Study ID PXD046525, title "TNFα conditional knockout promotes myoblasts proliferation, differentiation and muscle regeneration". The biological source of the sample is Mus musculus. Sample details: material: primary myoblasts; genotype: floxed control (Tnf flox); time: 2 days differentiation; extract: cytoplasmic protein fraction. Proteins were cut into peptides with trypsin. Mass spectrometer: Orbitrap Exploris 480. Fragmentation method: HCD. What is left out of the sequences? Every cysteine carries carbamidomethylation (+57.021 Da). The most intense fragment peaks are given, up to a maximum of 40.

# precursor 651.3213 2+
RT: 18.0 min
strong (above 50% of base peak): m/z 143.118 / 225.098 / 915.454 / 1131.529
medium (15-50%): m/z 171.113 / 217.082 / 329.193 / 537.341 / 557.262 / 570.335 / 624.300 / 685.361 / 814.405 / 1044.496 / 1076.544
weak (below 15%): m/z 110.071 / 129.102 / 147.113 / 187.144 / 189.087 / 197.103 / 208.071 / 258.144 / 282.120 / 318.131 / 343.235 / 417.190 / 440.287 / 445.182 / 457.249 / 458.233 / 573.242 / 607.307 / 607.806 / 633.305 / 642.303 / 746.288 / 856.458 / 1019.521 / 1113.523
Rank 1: AVSETEDLQGPR
Assignment confidence: secure, 99%
Molecular formula: C53H88N16O22
Calculated mass: 1300.6259 Da
Error: +1.6 ppm
Backbone bonds with an ion: 8 of 11
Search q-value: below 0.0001
Protein match: AN1-type zinc finger protein 6 (Zfand6, Q9DCH6)
Position in protein: 113-124
Residues whose order the peaks leave open: A1-V2, G10-R12
Explained peaks: 143.12 a2, 171.11 b2, 189.09 int SE-CO, 217.08 int SE, 258.14 b3, 318.13 int SET, 329.19 y3, 457.25 y4, 458.23 y8 2+, 557.26 y10-H2O 2+, 570.34 y5, 685.36 y6, 814.41 y7, 915.45 y8, 1044.50 y9, 1113.52 y10-H2O, 1131.53 y10